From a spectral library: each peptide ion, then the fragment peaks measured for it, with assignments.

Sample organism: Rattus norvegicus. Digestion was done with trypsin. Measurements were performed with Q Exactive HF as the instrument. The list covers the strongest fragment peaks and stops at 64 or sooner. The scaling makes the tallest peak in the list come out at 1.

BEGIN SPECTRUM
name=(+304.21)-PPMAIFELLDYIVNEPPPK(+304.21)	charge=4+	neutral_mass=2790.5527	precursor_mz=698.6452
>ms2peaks
(110.071) 0.06
(120.081) 0.78 imm. F
(136.076) 0.33 imm. Y
(159.092) 0.18
(175.119) 0.09
(184.073) 0.07
(199.071) 0.07
(201.123) 0.07 int LD-CO
(212.103) 0.06
(229.118) 0.07 int LD
(230.170) 0.16
(233.180) 0.07
(244.092) 0.15 int NE
(263.139) 0.06
(270.108) 0.06
(274.690) 0.11 y2++
(277.118) 0.15 int FE
(305.214) 0.22 tag ion
(308.193) 0.09
(322.241) 0.08
(323.227) 0.07
(333.209) 0.08
(348.220) 0.08
(348.257) 0.86
(351.202) 0.12
(357.176) 0.09
(366.267) 0.11
(388.288) 0.08
(392.181) 0.09 int LDY
(392.246) 0.10
(404.282) 0.09
(446.233) 0.08
(451.320) 1.00 y1
(508.340) 0.09
(518.326) 0.31
(522.357) 0.09
(538.352) 0.06
(548.373) 0.56 y2
(564.404) 0.15
(599.392) 0.08
(630.360) 0.11 b3
(645.425) 0.47 y3
(676.384) 0.16
(686.452) 0.20
(701.398) 0.46 b4
(709.403) 0.07
(714.447) 0.40
(742.478) 0.75 y4
(789.468) 0.22
(808.475) 0.09
(814.481) 0.71 b5
(821.431) 0.21
(843.489) 0.78
(902.553) 0.12
(934.514) 0.15
(956.573) 0.12
(961.550) 0.22 b6
(1090.592) 0.29 b7
(1203.675) 0.11 b8
(1282.698) 0.09
(1395.769) 0.63
(1634.952) 0.08
(1740.812) 0.19
(1887.884) 0.21
END SPECTRUM
Reliability: 99%

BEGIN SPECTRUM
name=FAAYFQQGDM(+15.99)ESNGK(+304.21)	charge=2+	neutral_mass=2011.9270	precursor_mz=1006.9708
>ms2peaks
(120.081) 0.52 imm. F
(136.076) 0.42 imm. Y
(165.102) 0.10
(191.118) 0.22 a2
(207.113) 0.18 int AY-CO
(219.113) 0.72 b2
(230.170) 0.09
(235.108) 0.16 int AY
(240.098) 0.09
(245.128) 0.09
(257.124) 0.12 int QQ
(276.134) 0.38 int FQ
(283.144) 0.22 int YF-CO
(290.150) 0.98 b3
(305.214) 0.10 tag ion
(306.145) 0.17 int AAY
(311.139) 0.15 int YF
(366.181) 0.11
(382.176) 0.17 int AYF
(388.288) 0.09
(392.197) 0.13
(401.182) 0.09
(404.193) 0.10 int FQQ
(408.191) 0.13
(412.146) 0.09
(425.218) 0.39 a4
(437.218) 0.10
(439.197) 0.13 int YFQ
(451.320) 0.29 y1
(453.213) 0.25 b4
(458.205) 0.08
(508.341) 0.75 y2
(529.242) 0.09
(555.260) 0.10
(559.181) 0.08
(572.286) 0.14 a5
(600.281) 0.11 b5
(605.357) 0.07 y3-NH3
(622.384) 0.52 y3
(692.389) 0.10 y4-NH3
(698.328) 0.10 y10-H2O++
(709.416) 0.87 y4
(820.448) 0.12 y5-H2O
(838.458) 0.42 y5
(921.495) 0.34 y6-CH4SO
(985.494) 0.25 y6
(1036.522) 0.21 y7-CH4SO
(1075.533) 0.08
(1076.519) 0.11
(1093.544) 1.00 y8-CH4SO
(1100.522) 0.13 y7
(1157.543) 0.64 y8
(1202.588) 0.12
(1204.577) 0.34
(1221.603) 0.40 y9-CH4SO
(1267.588) 0.15 y9-H2O
(1268.575) 0.21 y9-NH3
(1285.602) 0.24 y9
(1314.626) 0.08
(1332.636) 0.28
(1349.661) 0.15 y10-CH4SO
(1396.634) 0.13 y10-NH3
(1413.660) 0.09 y10
(1496.730) 0.15 y11-CH4SO
END SPECTRUM
Reliability: 99%

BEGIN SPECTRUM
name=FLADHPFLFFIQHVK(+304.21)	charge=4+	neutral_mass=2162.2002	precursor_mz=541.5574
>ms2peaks
(110.071) 0.37 imm. H
(120.081) 1.00 imm. F
(156.077) 0.03
(209.140) 0.02 int HV-CO
(217.134) 0.04 int PF-CO
(225.098) 0.03 int DH-CO
(230.170) 0.01
(233.165) 0.20 a2
(235.119) 0.02 int HP
(237.135) 0.01 int HV
(245.128) 0.06 int PF
(249.098) 0.02
(253.093) 0.03 int DH
(261.159) 0.05 b2
(295.144) 0.02 int FF
(305.214) 0.01 tag ion
(306.120) 0.05
(324.130) 0.09 int ADH
(358.213) 0.05 int PFL
(388.288) 0.01
(399.251) 0.02
(408.228) 0.02 int FLF
(409.219) 0.03
(437.214) 0.02 int LADH
(450.317) 0.02
(451.320) 0.25 y1
(477.286) 0.02
(505.281) 0.03 int PFLF
(550.388) 0.19 y2
(556.285) 0.01 a5
(568.251) 0.02
(573.336) 0.06
(584.282) 0.01 b5
(624.352) 0.02
(652.346) 0.06 int PFLFF
(676.328) 0.02
(681.336) 0.04 b6
(687.448) 0.23 y3
(765.430) 0.03 int PFLFFI
(794.420) 0.02
(797.495) 0.02 y4-H2O
(798.479) 0.08 y4-NH3
(800.409) 0.02 a7
(815.506) 0.05 y4
(828.404) 0.06 b7
(893.492) 0.02
(913.492) 0.01 a8
(928.590) 0.05 y5
(941.488) 0.05 b8
(975.471) 0.06
(1030.550) 0.03
(1060.563) 0.02 a9
(1075.658) 0.05 y6
(1088.558) 0.08 b9
(1129.618) 0.01
(1201.640) 0.02
(1216.615) 0.03
(1222.727) 0.05 y7
(1329.698) 0.02
(1335.812) 0.04 y8
(1423.811) 0.05
(1482.880) 0.04 y9
(1562.905) 0.01 y10-NH3
(1579.932) 0.12 y10
END SPECTRUM
Reliability: 99%

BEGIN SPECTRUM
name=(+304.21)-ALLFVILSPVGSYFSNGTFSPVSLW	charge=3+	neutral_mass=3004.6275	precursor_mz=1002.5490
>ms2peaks
(120.081) 0.14 imm. F
(136.076) 0.03 imm. Y
(138.055) 0.02
(157.097) 0.01 int VG
(159.092) 0.02 imm. W
(169.133) 0.10 int PV-CO
(173.128) 0.05 int LS-CO
(185.092) 0.02 int SP
(188.070) 0.10
(197.128) 0.06 int PV
(201.123) 0.04 int LS
(204.087) 0.02
(205.097) 0.12 y1
(227.339) 0.01
(254.150) 0.03 int PVG
(266.150) 0.12 int SPV-H2O
(284.160) 0.10 int SPV
(290.113) 0.01
(314.207) 0.02 int ILS
(318.181) 0.04 y2
(323.171) 0.04
(341.182) 0.02 int SPVG
(348.256) 0.08 a1
(353.182) 0.03
(371.192) 0.01 int SPVS
(375.248) 0.10
(379.234) 0.03
(397.243) 0.02 int LSPV
(405.213) 0.01 y3
(445.174) 0.01
(451.320) 0.01
(466.266) 0.02
(476.249) 0.01
(486.235) 0.01
(489.209) 0.01
(489.336) 0.08 b2
(504.245) 0.01 int PVGSY
(572.375) 0.01
(601.334) 0.08 y5
(601.417) 0.01
(602.419) 0.24 b3
(604.855) 0.01
(651.313) 0.02 int PVGSYF
(688.366) 0.01 y6
(721.494) 0.02 a4
(733.461) 0.01
(738.345) 0.02
(748.485) 0.02
(749.487) 0.60 b4
(820.561) 0.03 a5
(847.555) 0.02
(848.556) 1.00 b5
(933.643) 0.02 a6
(960.641) 0.01
(961.640) 0.55 b6
(992.451) 0.01
(1074.724) 0.24 b7
(1079.477) 0.02
(1143.746) 0.07 b8-H2O
(1161.755) 0.20 b8
(1226.545) 0.04
(1244.559) 0.02
(1357.878) 0.02 b10
(2005.109) 0.02
END SPECTRUM
Reliability: 99%

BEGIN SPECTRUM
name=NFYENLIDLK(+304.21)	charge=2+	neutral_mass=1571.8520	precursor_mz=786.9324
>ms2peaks
(110.071) 0.61
(120.081) 0.82 imm. F
(136.076) 0.55 imm. Y
(157.097) 0.06
(159.092) 0.10
(175.119) 0.15
(183.113) 0.06
(200.139) 0.09 int NL-CO
(201.123) 0.11
(226.119) 0.06
(227.103) 0.08
(228.134) 0.08 int NL
(230.170) 0.26
(232.177) 0.07
(233.181) 0.09
(234.124) 0.44 a2
(244.093) 0.07 int EN
(262.119) 0.29 b2
(284.124) 0.10
(286.140) 0.07
(293.113) 0.18 int YE
(298.140) 0.07
(305.215) 0.28 tag ion
(323.225) 0.49
(348.257) 0.09
(388.288) 0.19
(404.283) 0.06
(407.154) 0.18 int YEN
(418.299) 0.16
(425.182) 0.29 b3
(440.283) 0.12
(451.320) 1.00 y1
(459.246) 0.09
(508.342) 0.13
(531.383) 0.10
(554.225) 0.10 b4
(564.404) 0.66 y2
(590.348) 0.21
(623.368) 0.19
(679.431) 0.88 y3
(689.416) 0.24
(723.414) 0.09
(745.381) 0.08
(781.351) 0.11 b6
(792.515) 0.65 y4
(802.504) 0.09
(822.484) 0.17
(874.424) 0.10
(906.601) 0.08
(922.555) 0.07
(973.492) 0.06
(1019.642) 0.16 y6
(1030.641) 0.06
(1148.687) 0.10 y7
(1263.688) 0.06
(1281.701) 0.07
(1348.785) 0.07
(1416.855) 0.17
(1573.993) 0.21
(1893.929) 0.09
(1979.026) 0.09
(2007.014) 0.08
(2064.155) 0.16
(2163.223) 0.06
END SPECTRUM
Reliability: 99%